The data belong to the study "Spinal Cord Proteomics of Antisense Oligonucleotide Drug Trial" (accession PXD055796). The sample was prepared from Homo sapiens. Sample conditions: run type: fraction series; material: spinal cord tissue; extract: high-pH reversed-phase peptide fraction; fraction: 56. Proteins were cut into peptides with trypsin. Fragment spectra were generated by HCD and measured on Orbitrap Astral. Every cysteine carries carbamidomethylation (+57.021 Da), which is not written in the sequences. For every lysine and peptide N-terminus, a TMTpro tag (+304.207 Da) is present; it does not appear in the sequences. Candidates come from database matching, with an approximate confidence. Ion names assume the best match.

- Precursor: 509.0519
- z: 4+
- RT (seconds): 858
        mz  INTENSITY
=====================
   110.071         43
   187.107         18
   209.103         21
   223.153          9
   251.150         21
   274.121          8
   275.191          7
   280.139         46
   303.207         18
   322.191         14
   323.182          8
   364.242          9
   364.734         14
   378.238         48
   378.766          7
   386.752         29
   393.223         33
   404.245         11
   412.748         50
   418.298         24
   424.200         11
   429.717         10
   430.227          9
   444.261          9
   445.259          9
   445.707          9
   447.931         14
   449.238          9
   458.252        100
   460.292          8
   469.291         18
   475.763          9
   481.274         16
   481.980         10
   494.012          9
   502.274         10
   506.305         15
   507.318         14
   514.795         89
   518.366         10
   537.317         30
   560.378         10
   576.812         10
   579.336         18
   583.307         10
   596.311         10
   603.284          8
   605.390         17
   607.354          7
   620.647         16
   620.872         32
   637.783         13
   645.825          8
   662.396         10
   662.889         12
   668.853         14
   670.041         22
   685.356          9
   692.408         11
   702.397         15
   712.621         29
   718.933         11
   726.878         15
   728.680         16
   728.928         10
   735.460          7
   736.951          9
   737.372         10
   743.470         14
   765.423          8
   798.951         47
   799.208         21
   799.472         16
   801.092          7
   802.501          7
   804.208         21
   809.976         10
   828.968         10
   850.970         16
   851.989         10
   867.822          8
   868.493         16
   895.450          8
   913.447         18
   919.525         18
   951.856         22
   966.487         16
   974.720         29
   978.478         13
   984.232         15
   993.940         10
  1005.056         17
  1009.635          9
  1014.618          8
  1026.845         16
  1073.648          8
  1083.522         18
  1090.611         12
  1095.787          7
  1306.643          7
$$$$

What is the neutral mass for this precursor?
Using (m/z − 1.00728) × 4, the mass is 2032.178 Da.

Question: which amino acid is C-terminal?
Residue: alanine (A).

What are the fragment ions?
110.071 imm. H
187.107 y2
280.139 internal-AAH
378.238 b4++
393.223 internal-LAAH
418.298 b1
458.252 b5++
514.795 b6++
620.872 b8++
662.396 b9-H2O++
692.408 y7
718.933 b10-H2O++

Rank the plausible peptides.
LLSHCLLVTLAAHLPA
Confidence: 98%

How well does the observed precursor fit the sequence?
Theoretical m/z 509.0530; mass error -2.1 ppm.

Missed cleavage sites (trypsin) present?
No site was missed.

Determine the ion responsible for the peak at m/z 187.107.
That peak, m/z 187.107, is y2: the last 2 residues (PA), charge 1+.